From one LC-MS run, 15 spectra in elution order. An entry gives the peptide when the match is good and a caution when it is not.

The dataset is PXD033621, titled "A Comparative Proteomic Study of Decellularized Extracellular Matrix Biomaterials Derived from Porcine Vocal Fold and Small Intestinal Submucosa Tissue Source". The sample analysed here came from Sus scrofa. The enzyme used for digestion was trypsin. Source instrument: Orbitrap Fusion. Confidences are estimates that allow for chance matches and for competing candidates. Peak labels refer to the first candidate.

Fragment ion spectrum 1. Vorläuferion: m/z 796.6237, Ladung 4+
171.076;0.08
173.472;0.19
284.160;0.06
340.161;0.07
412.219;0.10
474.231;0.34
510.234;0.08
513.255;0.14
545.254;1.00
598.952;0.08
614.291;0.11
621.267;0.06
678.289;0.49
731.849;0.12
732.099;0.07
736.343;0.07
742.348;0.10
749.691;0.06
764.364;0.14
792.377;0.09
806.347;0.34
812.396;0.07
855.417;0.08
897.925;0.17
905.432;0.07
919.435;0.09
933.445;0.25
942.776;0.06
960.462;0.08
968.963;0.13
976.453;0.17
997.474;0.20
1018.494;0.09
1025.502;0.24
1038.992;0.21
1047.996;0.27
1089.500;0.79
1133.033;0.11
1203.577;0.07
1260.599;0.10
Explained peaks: 474.231 = y4 | 621.267 = y5 +M(+15.99) | 678.289 = y6 +G | 806.347 = y7 +Q | 919.435 = y8 +L | 976.453 = y9 +G | 1089.500 = y10 +P(+15.99) | 545.254 = y10++ | 340.161 = b5 | 510.234 = b7 +P(+15.99)G | 1203.577 = b15 | 1260.599 = b16 +G | 764.364 = b19++ +PP(+15.99)G | 897.925 = b22++ +P(+15.99)PG | 933.445 = b23++ +A | 968.963 = b24++ +A | 997.474 = b25++ +G | 1047.996 = b26++ +T | 1133.033 = b28++ +P(+15.99)G | 614.291 = y6-CH4SO | 742.348 = y7-CH4SO | 1025.502 = y10-CH4SO | 513.255 = y10-CH4SO++ | 960.462 = b12-H2O | 1038.992 = b26-H2O++ | 792.377 = precursor-NH3++++ | 171.076 = int. P(+15.99)G | 284.160 = int. P(+15.99)GL | 412.219 = int. P(+15.99)GLQ
Peptide candidates:
1. GGAGPP(+15.99)GPEGGKGPAGPP(+15.99)GP(+15.99)PGAAGTP(+15.99)GLQGM(+15.99)P(+15.99)GER [0.15]
2. GGAGPP(+15.99)GPEGGKGPAGP(+15.99)PGPP(+15.99)GAAGTP(+15.99)GLQGM(+15.99)P(+15.99)GER [0.15]
Localization is not certain.

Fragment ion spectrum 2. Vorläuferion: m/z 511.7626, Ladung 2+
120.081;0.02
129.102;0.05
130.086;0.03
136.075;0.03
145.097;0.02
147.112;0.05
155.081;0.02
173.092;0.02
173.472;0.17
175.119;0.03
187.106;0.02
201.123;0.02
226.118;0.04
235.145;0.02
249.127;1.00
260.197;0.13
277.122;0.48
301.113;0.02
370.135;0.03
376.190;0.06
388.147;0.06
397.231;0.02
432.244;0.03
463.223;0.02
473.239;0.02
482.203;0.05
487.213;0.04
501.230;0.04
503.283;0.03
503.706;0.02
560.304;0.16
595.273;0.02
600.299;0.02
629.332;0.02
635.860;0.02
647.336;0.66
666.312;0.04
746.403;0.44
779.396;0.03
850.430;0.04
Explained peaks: 147.112 = y1 +K | 260.197 = y2 +I | 432.244 = y4 +GD | 503.283 = y5 +A | 560.304 = y6 +G | 647.336 = y7 +S | 746.403 = y8 +V | 277.122 = b2 +M(+31.99)L | 376.190 = b3 +V | 463.223 = b4 +S | 129.102 = y1-H2O | 130.086 = y1-NH3 | 249.127 = a2 | 187.106 = int. VS | 301.113 = int. GAGD
Peptide candidates:
1. M(+31.99)LVSGAGDIK [0.85]
PTMs: dioxidation on M1

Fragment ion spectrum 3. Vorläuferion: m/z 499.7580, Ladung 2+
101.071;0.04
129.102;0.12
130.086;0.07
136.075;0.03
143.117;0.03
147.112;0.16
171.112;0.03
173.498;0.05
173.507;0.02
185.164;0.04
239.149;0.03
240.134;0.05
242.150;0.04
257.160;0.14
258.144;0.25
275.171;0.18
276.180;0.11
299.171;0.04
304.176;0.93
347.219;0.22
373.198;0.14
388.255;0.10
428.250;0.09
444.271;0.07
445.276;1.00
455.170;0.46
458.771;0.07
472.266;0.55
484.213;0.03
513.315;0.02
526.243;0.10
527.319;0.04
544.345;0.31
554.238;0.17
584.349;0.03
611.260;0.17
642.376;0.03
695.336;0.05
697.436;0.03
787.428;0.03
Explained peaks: 147.112 = y1 +K | 275.171 = y2 +Q | 388.255 = y3 +L | 445.276 = y4 +G | 544.345 = y5 +V | 695.336 = y6 +C(+47.98) | 304.176 = b2 +RF | 455.170 = b3 +C(+47.98) | 554.238 = b4 +V | 611.260 = b5 +G | 129.102 = y1-H2O | 130.086 = y1-NH3 | 257.160 = y2-H2O | 258.144 = y2-NH3 | 428.250 = y4-NH3 | 527.319 = y5-NH3 | 276.180 = a2 | 526.243 = a4 | 143.117 = int. GL-CO | 171.112 = int. GL | 242.150 = int. LQ | 299.171 = int. GLQ | 101.071 = imm. Q
Peptide candidates:
1. RFC(+47.98)VGLQK [0.90]
PTMs: trioxidation on C3

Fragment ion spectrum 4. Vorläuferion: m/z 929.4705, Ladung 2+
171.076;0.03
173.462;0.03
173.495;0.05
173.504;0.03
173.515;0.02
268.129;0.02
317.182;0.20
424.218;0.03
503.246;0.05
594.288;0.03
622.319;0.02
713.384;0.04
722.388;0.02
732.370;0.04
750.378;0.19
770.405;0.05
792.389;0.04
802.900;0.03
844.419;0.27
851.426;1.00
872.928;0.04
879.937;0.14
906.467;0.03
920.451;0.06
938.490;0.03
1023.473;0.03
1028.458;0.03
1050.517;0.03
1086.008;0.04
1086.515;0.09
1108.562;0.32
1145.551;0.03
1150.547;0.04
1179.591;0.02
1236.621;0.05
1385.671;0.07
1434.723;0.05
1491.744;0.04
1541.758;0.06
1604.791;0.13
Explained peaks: 317.182 = y3 +P(+15.99)GK | 503.246 = y5 +GE | 713.384 = y7 +PL | 770.405 = y8 +G | 938.490 = y10 +PA | 1108.562 = y12 +P(+15.99)G | 1179.591 = y13 +A | 1236.621 = y14 +G | 1434.723 = y16 +PT | 1491.744 = y17 +G | 1604.791 = y18 +P(+15.99) | 802.900 = y18++ | 851.426 = y19++ +P | 879.937 = y20++ +G | 424.218 = b5 | 622.319 = b7 +PT | 750.378 = b9 +GA | 920.451 = b11 +P(+15.99)G | 1145.551 = b14 +PAG | 1541.758 = b18 | 732.370 = b9-H2O | 722.388 = a9 | 171.076 = int. P(+15.99)G | 268.129 = int. GPP(+15.99)
Peptide candidates:
1. VGPP(+15.99)GPTGAP(+15.99)GPAGPLGEP(+15.99)GK [0.75]

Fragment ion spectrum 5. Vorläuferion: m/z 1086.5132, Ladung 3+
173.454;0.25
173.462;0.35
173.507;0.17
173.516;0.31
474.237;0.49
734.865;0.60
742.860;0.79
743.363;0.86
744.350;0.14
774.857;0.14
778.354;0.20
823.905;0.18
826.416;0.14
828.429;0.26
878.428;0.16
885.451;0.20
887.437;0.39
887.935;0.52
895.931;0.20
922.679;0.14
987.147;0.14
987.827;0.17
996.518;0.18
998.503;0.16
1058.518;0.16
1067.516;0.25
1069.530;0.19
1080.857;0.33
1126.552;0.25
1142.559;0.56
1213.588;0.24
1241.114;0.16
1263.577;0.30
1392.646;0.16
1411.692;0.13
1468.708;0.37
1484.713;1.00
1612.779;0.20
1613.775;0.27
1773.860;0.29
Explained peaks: 474.237 = y4 | 828.429 = y8 | 885.451 = y9 +G | 1142.559 = y12 +GP(+15.99)S | 1213.588 = y13 +A | 1484.713 = y16 +P(+15.99)GT | 742.860 = y16++ | 1612.779 = y18 +GA | 778.354 = b9 | 1263.577 = b14 | 1773.860 = b20 | 887.437 = b20++ | 1058.518 = b24++ | 1067.516 = y11-H2O | 878.428 = b20-H2O++ | 1468.708 = b34-H2O++ | 1080.857 = precursor-NH3+++ | 743.363 = y16++ isotope | 887.935 = b20++ isotope | 1613.775 = y18 isotope
Peptide candidates:
1. GPSGPP(+15.99)GPDGNKGEP(+15.99)GVLGAP(+15.99)GTAGP(+15.99)SGPSGLP(+15.99)GER [0.35]

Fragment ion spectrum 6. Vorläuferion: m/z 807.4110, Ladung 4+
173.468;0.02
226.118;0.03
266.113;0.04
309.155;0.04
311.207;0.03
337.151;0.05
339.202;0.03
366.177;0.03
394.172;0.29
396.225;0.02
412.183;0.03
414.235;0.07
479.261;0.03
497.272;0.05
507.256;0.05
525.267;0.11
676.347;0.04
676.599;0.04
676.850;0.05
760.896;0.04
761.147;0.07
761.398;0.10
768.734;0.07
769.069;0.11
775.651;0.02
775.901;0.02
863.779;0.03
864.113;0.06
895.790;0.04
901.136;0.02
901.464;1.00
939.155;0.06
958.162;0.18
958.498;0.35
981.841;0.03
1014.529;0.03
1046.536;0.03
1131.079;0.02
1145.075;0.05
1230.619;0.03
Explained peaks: 414.235 = y4 | 768.734 = y24+++ | 863.779 = y27+++ +GID | 901.464 = y28+++ +P(+15.99) | 939.155 = y29+++ +L | 958.162 = y30+++ +G | 981.841 = y31+++ +A | 760.896 = y32++++ +P | 412.183 = b5 | 525.267 = b6 +L | 396.225 = y4-H2O | 266.113 = b3-H2O | 337.151 = b4-H2O | 394.172 = b5-H2O | 507.256 = b6-H2O | 497.272 = a6 | 226.118 = int. GPA | 339.202 = int. PAGL | 761.147 = y32++++ isotope | 761.398 = y32++++ 2nd isotope | 769.069 = y24+++ isotope | 864.113 = y27+++ isotope | 958.498 = y30+++ isotope
Peptide candidates:
1. EGPAGLP(+15.99)GIDGRP(+15.99)GPIGPAGARGEP(+15.99)GNIGFP(+15.99)GPK [0.25]

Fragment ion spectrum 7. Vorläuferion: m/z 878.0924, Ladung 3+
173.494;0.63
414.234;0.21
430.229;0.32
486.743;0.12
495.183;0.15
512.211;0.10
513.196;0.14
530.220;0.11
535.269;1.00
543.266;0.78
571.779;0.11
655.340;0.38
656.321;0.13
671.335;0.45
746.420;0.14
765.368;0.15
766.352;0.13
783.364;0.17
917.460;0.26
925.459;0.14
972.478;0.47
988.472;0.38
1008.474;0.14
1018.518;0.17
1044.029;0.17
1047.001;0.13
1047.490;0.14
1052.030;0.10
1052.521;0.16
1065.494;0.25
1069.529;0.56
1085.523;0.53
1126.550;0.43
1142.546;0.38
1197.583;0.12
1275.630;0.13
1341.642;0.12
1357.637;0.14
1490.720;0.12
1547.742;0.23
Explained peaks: 414.234 = y4 | 655.340 = y7 +P(+15.99)GA | 972.478 = y10 +P(+15.99)GF | 486.743 = y10++ | 1085.523 = y11 +P(+15.99) | 543.266 = y11++ | 1142.546 = y12 +G | 571.779 = y12++ | 1357.637 = y15 +GSA | 925.459 = y21++ | 1052.030 = y24++ +GPV | 530.220 = b6 | 783.364 = b9 +GPV | 1008.474 = b12 +GPA | 1065.494 = b13 +G | 1275.630 = b15 +PI | 1490.720 = b18 +GSA | 1547.742 = b19 +G | 512.211 = b6-H2O | 513.196 = b6-NH3 | 1047.490 = b13-H2O
Peptide candidates:
1. GNDGSVGPVGPAGPIGSAGP(+15.99)P(+15.99)GFP(+15.99)GAP(+15.99)GPK [0.25]
2. GNDGSVGPVGPAGPIGSAGPP(+15.99)GFP(+15.99)GAP(+15.99)GP(+15.99)K [0.05]
Localization is not certain.

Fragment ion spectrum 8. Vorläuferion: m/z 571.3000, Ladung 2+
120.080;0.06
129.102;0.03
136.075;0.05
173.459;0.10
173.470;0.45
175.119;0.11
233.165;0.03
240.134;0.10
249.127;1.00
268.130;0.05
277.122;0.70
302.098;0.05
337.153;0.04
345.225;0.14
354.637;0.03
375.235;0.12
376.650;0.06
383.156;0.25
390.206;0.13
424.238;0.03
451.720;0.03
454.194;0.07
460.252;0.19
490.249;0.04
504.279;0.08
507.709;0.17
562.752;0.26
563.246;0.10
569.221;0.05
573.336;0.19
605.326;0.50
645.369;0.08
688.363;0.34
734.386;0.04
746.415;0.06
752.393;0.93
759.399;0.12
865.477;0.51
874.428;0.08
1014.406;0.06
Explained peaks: 175.119 = y1 +R | 375.235 = y3 +VT | 504.279 = y4 +E | 605.326 = y5 +T | 752.393 = y6 +F | 865.477 = y7 +L | 277.122 = b2 +M(+31.99)L | 390.206 = b3 +L | 734.386 = y6-H2O | 424.238 = y7-H2O++ | 249.127 = a2 | 120.080 = imm. F
Peptide candidates:
1. M(+31.99)LLFTEVTR [0.85]
PTMs: dioxidation on M1

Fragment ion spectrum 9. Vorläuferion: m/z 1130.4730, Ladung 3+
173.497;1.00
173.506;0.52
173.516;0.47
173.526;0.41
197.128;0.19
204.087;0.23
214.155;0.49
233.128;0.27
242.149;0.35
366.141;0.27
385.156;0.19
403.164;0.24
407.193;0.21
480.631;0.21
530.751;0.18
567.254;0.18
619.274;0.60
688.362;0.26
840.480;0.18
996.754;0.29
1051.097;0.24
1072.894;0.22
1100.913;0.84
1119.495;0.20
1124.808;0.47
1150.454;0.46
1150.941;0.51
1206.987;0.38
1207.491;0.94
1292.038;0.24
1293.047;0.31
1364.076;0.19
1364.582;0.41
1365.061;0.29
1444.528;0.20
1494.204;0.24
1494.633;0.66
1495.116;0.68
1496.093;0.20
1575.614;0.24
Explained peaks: 407.193 = y3 +VC(+58.01)K | 619.274 = y5 +PD | 1444.528 = y11 | 1100.913 = y19++ | 1150.454 = y20++ +V | 1206.987 = y21++ +I | 1292.038 = y23++ +GI | 1364.076 = y25++ +GS | 242.149 = b2 +QI | 403.164 = b3 +C(+58.01) | 385.156 = b3-H2O | 214.155 = a2 | 1207.491 = y21++ isotope | 1364.582 = y25++ isotope
Peptide candidates:
1. QIC(+58.01)PYGSGIIVGPDDSAVDM(+31.99)DEC(+58.01)KEPDVC(+58.01)K [0.35]

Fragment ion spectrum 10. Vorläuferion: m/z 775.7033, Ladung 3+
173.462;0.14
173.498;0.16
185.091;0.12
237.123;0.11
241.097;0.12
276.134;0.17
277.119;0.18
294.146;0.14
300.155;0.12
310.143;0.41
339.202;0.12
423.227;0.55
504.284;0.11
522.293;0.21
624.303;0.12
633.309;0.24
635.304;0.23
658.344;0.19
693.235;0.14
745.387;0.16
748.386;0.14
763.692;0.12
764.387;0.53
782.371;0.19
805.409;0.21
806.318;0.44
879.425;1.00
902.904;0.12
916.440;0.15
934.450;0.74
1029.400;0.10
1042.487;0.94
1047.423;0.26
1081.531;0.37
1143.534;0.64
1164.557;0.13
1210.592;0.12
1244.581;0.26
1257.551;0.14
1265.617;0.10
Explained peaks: 310.143 = y2 +M(+31.99)K | 423.227 = y3 +L | 522.293 = y4 +V | 879.425 = y7 +DNQ | 1042.487 = y8 +Y | 1143.534 = y9 +T | 1244.581 = y10 +T | 300.155 = b3 +DAI | 658.344 = b6 +KTE | 805.409 = b7 +F | 934.450 = b8 +E | 504.284 = y4-H2O | 916.440 = b8-H2O | 1164.557 = b10-H2O | 633.309 = b11-H2O++ | 277.119 = int. EF
Peptide candidates:
1. DAIKTEFEFTTYDNQVLM(+31.99)K [0.90]
PTMs: dioxidation on M18

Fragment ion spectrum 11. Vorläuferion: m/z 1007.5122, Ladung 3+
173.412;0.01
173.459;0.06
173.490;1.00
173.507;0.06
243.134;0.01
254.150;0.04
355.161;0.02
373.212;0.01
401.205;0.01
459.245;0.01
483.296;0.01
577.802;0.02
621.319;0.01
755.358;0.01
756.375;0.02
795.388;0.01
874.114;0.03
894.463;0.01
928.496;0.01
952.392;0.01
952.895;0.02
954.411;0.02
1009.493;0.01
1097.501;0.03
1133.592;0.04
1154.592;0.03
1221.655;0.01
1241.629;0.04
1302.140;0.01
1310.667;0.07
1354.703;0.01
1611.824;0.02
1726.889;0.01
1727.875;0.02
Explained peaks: 459.245 = y3 +HFR | 928.496 = y8 | 1154.592 = y10 +PE | 577.802 = y10++ | 1241.629 = y11 +S | 621.319 = y11++ | 1354.703 = y12 +I | 1611.824 = y15 +SGL | 1726.889 = y16 +N(+0.98) | 1133.592 = y21++ | 1310.667 = y25++ | 401.205 = b4 | 755.358 = b8 | 1302.140 = y25-NH3++ | 254.150 = b3-H2O | 373.212 = a4 | 355.161 = int. EPGA
Peptide candidates:
1. ASLEPGAEPETIVN(+0.98)SGLISPEGLAIDHFR [0.85]
PTMs: deamidation on N14

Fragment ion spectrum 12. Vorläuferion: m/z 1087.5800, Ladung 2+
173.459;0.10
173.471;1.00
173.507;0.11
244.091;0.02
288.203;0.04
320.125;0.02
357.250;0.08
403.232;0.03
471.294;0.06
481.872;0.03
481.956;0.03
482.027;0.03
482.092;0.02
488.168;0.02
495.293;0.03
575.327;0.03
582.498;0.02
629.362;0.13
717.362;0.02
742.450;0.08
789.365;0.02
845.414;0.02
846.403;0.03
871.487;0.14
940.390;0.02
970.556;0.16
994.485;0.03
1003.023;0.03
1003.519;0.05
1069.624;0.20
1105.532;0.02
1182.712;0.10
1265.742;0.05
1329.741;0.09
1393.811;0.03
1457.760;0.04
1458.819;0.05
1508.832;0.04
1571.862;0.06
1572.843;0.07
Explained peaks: 357.250 = y3 +PLK | 471.294 = y4 +N | 629.362 = y6 +GT | 742.450 = y7 +L | 871.487 = y8 +E | 970.556 = y9 +V | 1069.624 = y10 +V | 1182.712 = y11 +I | 1329.741 = y12 +M(+15.99) | 1571.862 = y14 +NQ | 717.362 = b7 | 845.414 = b8 +Q | 1105.532 = b10 +M(+15.99)I | 1265.742 = y12-CH4SO | 1393.811 = y13-CH4SO | 320.125 = int. FN(+0.98)G
Peptide candidates:
1. AVFN(+0.98)GLNQM(+15.99)IVVELGTNPLK [0.80]
2. AVFNGLN(+0.98)QM(+15.99)IVVELGTNPLK [0.15]
Localization is not certain.

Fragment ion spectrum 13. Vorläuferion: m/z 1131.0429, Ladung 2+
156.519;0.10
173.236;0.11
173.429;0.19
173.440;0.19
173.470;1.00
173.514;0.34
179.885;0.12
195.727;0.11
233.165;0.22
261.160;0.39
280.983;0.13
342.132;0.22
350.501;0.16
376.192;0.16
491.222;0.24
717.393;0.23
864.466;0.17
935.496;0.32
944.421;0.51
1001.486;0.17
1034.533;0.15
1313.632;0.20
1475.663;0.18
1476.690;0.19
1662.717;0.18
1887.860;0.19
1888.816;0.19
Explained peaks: 376.192 = y3 +NSR | 491.222 = y4 +D | 717.393 = y6 +LL | 864.466 = y7 +F | 935.496 = y8 +A | 1887.860 = y16 | 944.421 = y16++ | 261.160 = b2 +IF | 233.165 = a2
Peptide candidates:
1. IFLP(+15.99)EDAYM(+15.99)DVAFLLDNSR [0.30]

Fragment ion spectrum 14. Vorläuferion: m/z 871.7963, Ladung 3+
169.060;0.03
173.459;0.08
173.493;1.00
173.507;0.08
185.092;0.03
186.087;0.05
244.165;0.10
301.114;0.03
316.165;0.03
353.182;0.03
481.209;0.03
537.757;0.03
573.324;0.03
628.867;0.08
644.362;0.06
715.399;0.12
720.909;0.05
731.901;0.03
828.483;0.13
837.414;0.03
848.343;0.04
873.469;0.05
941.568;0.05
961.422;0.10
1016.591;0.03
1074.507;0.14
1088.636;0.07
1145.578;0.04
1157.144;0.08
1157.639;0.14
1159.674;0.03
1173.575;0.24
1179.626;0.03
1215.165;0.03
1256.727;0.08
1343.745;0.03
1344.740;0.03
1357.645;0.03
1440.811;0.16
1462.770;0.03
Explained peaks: 244.165 = y2 +PK | 573.324 = y5 +ESL | 644.362 = y6 +A | 715.399 = y7 +A | 828.483 = y8 +L | 941.568 = y9 +I | 1088.636 = y10 +F | 1159.674 = y11 +A | 1256.727 = y12 +P | 628.867 = y12++ | 1440.811 = y14 +PS | 720.909 = y14++ | 1157.144 = y22++ | 186.087 = b2 +NA | 301.114 = b3 +D | 848.343 = b8 | 961.422 = b9 +L | 1074.507 = b10 +I | 1173.575 = b11 +V | 169.060 = b2-NH3 | 1145.578 = a11 | 185.092 = int. PS | 316.165 = int. PAF | 353.182 = int. PSPA | 1157.639 = y22++ isotope
Peptide candidates:
1. NADPGELELIVPSPAFILAAESLPK with a sodium ion in place of a proton (+21.982 Da) (unlocalised) [0.90]

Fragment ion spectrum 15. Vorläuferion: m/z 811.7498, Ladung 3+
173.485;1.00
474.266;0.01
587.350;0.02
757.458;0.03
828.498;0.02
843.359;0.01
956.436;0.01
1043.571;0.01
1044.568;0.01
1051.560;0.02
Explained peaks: 474.266 = y4 | 587.350 = y5 +L | 757.458 = y7 +GI | 828.498 = y8 +A | 1043.571 = y10 +NT | 843.359 = b8 | 956.436 = b9 +I | 1044.568 = y10 isotope
Peptide candidates:
1. M(+15.99)EGP(+15.99)ADPLISSLFNTAGILVEAR [0.15]
2. M(+15.99)EGPADP(+15.99)LISSLFNTAGILVEAR [0.15]
3. MEGP(+15.99)ADP(+15.99)LISSLFNTAGILVEAR [0.05]
Localization is not certain.